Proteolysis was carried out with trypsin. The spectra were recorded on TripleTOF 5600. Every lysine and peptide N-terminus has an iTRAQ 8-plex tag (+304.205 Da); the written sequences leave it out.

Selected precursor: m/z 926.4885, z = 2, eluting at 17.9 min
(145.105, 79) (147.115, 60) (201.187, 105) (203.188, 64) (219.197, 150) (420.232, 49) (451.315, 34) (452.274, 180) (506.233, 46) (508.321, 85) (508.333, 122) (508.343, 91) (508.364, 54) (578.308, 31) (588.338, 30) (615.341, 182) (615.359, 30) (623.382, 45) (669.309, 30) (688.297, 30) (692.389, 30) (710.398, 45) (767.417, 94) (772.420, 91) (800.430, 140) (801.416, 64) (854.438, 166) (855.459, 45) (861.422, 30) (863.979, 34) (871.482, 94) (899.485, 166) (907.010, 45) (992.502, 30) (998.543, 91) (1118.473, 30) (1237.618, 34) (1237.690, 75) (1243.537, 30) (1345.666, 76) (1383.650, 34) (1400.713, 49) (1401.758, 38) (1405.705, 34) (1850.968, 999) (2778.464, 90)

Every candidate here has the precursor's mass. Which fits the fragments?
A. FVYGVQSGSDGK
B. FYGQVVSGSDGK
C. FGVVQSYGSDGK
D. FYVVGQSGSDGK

Answer: B (FYGQVVSGSDGK). b and y ion matches: 8 for A, 12 for B, 6 for C and 10 for D.

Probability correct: 99%
Assignments:
ion	m/z
y1	451.315
b1	452.274
y2	508.343
b2	615.341
y4-18	692.389
y4	710.398
y5	767.417
a4	772.420
b4	800.430
y6	854.438
b5	899.485
b6	998.543
y10	1237.690
b11-18	1383.650
y11	1400.713